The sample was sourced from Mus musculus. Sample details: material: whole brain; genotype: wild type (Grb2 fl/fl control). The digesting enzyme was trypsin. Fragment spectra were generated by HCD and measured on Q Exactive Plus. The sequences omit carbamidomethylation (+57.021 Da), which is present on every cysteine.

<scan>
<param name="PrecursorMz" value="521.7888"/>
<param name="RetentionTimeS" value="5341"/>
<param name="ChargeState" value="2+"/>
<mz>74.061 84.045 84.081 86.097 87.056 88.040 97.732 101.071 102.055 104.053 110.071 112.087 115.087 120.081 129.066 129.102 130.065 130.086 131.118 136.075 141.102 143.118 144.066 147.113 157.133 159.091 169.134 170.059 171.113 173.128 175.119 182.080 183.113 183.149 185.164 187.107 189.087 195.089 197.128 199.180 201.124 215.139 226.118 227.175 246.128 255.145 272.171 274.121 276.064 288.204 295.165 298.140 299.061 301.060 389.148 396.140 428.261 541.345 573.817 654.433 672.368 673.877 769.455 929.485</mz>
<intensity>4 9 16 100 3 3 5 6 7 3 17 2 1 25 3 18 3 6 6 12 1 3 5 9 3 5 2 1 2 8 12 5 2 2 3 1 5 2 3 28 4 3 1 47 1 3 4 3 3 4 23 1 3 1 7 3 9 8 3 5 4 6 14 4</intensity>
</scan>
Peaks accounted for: [(175.119, "y1 +R"), (272.171, "y2 +P"), (428.261, "y4 +GV"), (541.345, "y5 +L"), (654.433, "y6 +L"), (769.455, "y7 +D"), (929.485, "y8 +C"), (274.121, "b2 +LC"), (389.148, "b3 +D"), (255.145, "y2-17"), (246.128, "a2"), (86.097, "imm L/I"), (88.040, "imm D"), (112.087, "imm R-17")]
Best hit: LCDLLGVPR, secure
Modifications: only the fixed ones
Matched intensity: 34%
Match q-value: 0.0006
Precursor neutral mass: 1041.563 Da
Stretches of unproven order: G6-V7